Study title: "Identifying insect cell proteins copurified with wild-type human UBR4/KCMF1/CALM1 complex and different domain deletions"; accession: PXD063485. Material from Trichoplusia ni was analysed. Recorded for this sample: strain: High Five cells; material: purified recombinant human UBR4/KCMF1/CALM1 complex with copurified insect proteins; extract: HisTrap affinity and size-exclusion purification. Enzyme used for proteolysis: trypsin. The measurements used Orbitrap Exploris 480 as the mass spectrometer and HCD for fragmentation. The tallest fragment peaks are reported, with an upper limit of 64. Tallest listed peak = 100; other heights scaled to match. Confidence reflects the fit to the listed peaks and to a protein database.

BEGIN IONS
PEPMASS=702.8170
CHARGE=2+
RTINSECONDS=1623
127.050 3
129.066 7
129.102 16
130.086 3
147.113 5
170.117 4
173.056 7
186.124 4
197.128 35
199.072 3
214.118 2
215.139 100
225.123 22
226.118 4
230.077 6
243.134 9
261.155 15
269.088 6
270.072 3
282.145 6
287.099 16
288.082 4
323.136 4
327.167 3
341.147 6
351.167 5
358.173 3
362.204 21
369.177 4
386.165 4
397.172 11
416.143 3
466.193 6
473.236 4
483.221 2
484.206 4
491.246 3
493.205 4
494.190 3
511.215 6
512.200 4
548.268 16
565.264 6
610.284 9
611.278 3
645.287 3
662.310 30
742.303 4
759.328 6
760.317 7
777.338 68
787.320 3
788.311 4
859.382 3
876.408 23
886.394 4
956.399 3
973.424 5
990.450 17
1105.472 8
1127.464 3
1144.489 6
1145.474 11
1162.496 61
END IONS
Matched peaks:
- 147.113: y(1)
- 261.155: y(2)
- 362.204: y(3)
- 491.246: y(4)
- 548.268: y(5)
- 662.310: y(6)
- 777.338: y(7)
- 876.408: y(8)
- 990.450: y(9)
- 1105.472: y(10)
- 1162.496: y(11)
- 243.134: b(2)
- 129.102: y(1)-H2O
- 130.086: y(1)-NH3
- 473.236: y(4)-H2O
- 645.287: y(6)-NH3
- 759.328: y(7)-H2O
- 760.317: y(7)-NH3
- 859.382: y(8)-NH3
- 973.424: y(9)-NH3
- 1145.474: y(11)-NH3
- 225.123: b(2)-H2O
- 282.145: b(3)-H2O
- 397.172: b(4)-H2O
- 511.215: b(5)-H2O
- 512.200: b(5)-NH3
- 610.284: b(6)-H2O
- 215.139: a(2)
- 173.056: GD internal
- 186.124: NV-CO internal
- 214.118: NV internal
- 230.077: DN internal
- 287.099: GDN internal
- 386.165: GDNV internal
- 416.143: DNGE internal
Interpretation: EIGDNVDNGETNK, probability 99%
Chemical formula: C55H89N17O26
Intensity explained: 78%
Protein match: Remodeling and spacing factor 1-like (LOC113497447, A0A7E5VXF6)
Residues: 672-684
Species: Trichoplusia ni